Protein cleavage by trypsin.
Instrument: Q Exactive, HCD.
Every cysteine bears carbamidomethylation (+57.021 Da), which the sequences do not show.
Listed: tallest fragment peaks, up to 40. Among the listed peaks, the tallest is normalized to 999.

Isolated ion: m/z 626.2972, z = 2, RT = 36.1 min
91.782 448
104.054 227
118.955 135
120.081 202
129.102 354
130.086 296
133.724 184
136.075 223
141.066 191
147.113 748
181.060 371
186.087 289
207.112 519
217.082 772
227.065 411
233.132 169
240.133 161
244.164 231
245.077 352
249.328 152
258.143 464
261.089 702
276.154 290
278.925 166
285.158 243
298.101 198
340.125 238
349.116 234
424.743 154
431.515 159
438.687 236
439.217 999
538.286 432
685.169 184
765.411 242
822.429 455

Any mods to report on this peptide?
Negative.

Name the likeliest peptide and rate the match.
EDANGNIVYEK 99%

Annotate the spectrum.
{"y_1": 147.113, "y_2": 276.154, "y_3": 439.217, "y_4": 538.286, "y_6": 765.411, "y_7": 822.429, "b_2": 245.077, "y_1-18": 129.102, "y_1-17": 130.086, "y_2-18": 258.143, "b_2-18": 227.065, "b_3-18": 298.101, "a_2": 217.082, "internal-AN": 186.087, "imm. Y": 136.075}

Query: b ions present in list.
b2.

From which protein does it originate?
Transmembrane glycoprotein NMB (Gpnmb, Q99P91), residues 108 to 118.